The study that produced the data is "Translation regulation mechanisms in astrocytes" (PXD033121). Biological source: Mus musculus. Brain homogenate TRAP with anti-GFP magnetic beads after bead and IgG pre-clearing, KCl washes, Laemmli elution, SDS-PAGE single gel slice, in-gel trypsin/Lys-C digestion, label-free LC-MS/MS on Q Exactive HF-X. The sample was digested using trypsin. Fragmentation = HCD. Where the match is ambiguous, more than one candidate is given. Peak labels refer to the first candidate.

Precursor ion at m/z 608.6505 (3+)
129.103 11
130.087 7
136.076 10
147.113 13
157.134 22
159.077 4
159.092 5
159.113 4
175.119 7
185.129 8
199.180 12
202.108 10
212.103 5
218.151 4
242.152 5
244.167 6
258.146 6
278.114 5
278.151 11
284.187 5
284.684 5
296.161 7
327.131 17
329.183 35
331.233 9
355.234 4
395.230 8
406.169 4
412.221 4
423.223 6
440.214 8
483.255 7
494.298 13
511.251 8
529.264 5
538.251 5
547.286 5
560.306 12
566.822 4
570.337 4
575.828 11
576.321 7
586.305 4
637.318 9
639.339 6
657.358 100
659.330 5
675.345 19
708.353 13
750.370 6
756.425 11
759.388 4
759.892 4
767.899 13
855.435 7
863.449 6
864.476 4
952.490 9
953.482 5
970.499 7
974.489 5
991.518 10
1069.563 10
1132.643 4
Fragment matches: y1 147.113 | y3 423.223 | y4 538.251 | y5 637.318 | y6 708.353 | y7 855.435 | b2 242.152 | b3 355.234 | y1-H2O 129.103 | y1-NH3 130.087 | y2-H2O 258.146 | b8-NH3 952.490
Possible sequences:
1. [Carbamidomethyl]-ALLQMVQQFAVDFEK, probability 0.35
Measured neutral mass: 1822.930 Da